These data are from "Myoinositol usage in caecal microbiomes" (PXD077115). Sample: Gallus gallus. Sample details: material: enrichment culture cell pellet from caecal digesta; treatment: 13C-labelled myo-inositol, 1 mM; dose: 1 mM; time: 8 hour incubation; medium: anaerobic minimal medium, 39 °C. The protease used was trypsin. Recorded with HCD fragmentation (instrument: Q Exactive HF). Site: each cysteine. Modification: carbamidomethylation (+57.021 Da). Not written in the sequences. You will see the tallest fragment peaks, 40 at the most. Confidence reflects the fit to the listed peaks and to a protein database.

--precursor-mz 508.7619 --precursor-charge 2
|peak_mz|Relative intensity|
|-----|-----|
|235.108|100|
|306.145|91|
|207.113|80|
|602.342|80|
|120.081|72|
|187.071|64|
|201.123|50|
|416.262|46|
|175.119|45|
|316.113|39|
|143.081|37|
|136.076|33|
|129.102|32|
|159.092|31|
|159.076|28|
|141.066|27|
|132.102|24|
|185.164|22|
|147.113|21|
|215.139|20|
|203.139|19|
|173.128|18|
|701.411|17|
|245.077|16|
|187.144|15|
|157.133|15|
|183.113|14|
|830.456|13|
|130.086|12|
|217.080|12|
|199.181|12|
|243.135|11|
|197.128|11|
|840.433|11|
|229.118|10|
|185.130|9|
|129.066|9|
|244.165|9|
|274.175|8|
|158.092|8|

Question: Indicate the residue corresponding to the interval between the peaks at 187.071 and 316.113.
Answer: The distance between the peaks is 129.042, which fits the residue mass of glutamate (E), 129.043.

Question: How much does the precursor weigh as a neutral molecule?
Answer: Result 1015.509 Da; calc: (m/z − 1.00728) × 2.

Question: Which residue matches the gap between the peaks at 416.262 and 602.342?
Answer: The spacing of 186.080 matches tryptophan (W), whose residue mass is 186.079.

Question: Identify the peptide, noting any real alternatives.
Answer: ADEVWGALR
P(correct): 0.99
Also possible: none found

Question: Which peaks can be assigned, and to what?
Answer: y1-NH3 at 158.092 | a2 at 159.076 | W immonium at 159.092 | y1 at 175.119 | b2 at 187.071 | b3 at 316.113 | y4 at 416.262 | y5 at 602.342 | y6 at 701.411 | y7 at 830.456

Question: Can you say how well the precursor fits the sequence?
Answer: Error in ppm: +0.5 (calculated m/z 508.7616).

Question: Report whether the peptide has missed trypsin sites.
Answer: There are none.